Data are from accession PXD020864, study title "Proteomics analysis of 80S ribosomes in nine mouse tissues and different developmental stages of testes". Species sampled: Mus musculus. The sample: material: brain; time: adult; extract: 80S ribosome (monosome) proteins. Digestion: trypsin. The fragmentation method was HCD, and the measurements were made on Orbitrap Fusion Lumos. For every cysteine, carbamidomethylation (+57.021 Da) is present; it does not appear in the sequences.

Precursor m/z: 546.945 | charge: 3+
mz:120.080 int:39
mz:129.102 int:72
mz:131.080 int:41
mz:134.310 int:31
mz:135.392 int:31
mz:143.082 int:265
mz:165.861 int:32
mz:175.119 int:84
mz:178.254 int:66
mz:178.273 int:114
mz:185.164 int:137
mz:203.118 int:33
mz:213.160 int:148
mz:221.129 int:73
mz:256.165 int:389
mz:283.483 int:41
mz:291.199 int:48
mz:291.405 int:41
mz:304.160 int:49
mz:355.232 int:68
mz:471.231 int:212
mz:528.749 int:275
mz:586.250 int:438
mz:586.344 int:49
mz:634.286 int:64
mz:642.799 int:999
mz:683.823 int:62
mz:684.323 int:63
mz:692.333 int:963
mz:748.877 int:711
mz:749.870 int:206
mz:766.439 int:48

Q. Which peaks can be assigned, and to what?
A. {"175.119": "y1", "304.160": "y2", "471.231": "y7(2+)", "528.749": "y8(2+)", "586.250": "y9(2+)", "642.799": "y10(2+)", "692.333": "y11(2+)", "748.877": "y12(2+)", "143.082": "b1", "256.165": "b2", "355.232": "b3", "634.286": "y10-17(2+)", "683.823": "y11-17(2+)", "185.164": "LV-28 internal", "213.160": "LV internal", "684.323": "y11-17(2+) M+1"}

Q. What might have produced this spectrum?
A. (+43.01)-VLVLDDTNHERER
Estimated confidence: very likely, 85%
Other candidates: other, long shot, 15%

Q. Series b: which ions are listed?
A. b1, b2 and b3.

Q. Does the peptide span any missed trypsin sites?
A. The enzyme failed to cut after R11, giving a count of 1.

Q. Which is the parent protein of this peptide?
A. 2',3'-cyclic-nucleotide 3'-phosphodiesterase (Cnp, P16330), residues 117 to 129.